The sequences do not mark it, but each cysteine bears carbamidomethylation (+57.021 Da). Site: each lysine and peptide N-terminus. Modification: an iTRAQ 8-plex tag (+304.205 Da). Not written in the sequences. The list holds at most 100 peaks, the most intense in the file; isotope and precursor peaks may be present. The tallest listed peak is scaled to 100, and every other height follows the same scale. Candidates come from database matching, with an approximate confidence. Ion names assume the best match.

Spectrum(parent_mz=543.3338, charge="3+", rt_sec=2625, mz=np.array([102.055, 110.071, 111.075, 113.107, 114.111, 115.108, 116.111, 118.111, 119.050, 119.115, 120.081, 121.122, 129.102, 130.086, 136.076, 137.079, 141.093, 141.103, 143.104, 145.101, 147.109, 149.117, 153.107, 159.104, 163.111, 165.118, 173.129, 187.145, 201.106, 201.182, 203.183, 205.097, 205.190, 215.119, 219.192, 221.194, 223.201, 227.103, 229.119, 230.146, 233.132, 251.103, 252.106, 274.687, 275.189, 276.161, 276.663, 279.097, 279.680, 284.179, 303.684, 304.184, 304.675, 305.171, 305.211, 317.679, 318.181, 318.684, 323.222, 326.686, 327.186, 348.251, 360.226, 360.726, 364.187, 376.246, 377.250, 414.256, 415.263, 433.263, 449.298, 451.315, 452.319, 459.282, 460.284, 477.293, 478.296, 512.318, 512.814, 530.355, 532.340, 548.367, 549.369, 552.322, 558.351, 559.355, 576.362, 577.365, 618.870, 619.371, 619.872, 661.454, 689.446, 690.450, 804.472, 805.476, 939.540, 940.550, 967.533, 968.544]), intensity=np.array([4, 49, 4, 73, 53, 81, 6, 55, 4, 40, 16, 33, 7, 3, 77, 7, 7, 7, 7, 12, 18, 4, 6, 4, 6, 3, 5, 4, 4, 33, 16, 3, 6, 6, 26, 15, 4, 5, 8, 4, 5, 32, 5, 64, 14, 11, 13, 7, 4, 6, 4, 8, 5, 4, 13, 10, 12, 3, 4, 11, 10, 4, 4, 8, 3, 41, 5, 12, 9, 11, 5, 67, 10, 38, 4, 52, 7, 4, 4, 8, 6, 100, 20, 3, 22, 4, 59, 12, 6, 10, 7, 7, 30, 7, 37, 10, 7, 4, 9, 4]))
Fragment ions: 451.315 y1, 548.367 y2, 274.687 y2++, 661.454 y3, 939.540 y5, 376.246 b1, 477.293 b2, 576.362 b3, 689.446 b4, 804.472 b5, 967.533 b6, 530.355 y2-H2O, 459.282 b2-H2O, 558.351 b3-H2O, 348.251 a1, 449.298 a2, 229.119 int(LN[+0.9840]), 251.103 int(N[+0.9840]Y-CO), 279.097 int(N[+0.9840]Y), 136.076 Y immonium, 305.211 cleaved tag, 113.107 reporter ion, 114.111 reporter ion, 115.108 reporter ion, 116.111 reporter ion, 118.111 reporter ion, 119.115 reporter ion, 121.122 reporter ion, 137.079 Y immonium 13C, 252.106 int(N[+0.9840]Y-CO) 13C, 275.189 y2++ 13C, 377.250 b1 13C, 452.319 y1 13C, 460.284 b2-H2O 13C, 478.296 b2 13C, 549.369 y2 13C, 559.355 b3-H2O 13C, 577.365 b3 13C, 690.450 b4 13C, 805.476 b5 13C, 940.550 y5 13C, 968.544 b6 13C
Top hit: ATVLN[+0.9840]YLPK
How sure: 99%
PTMs: deamidation on N5
Chemical formula: C62[13C]14H126N16[15N]2O20
Monoisotopic mass: 1626.9806 Da
Precursor mass error: -0.6 ppm
Intensity explained: 70%
Bond coverage: 8 of 8
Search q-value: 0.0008
Measured neutral mass: 1626.980 Da

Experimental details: The sample is from Capra hircus. The sample: strain: Anhui white goat; material: ovary; itraq mix: prepubertal and pubertal ovaries. Proteolysis was carried out with trypsin. The instrument used was Q Exactive HF.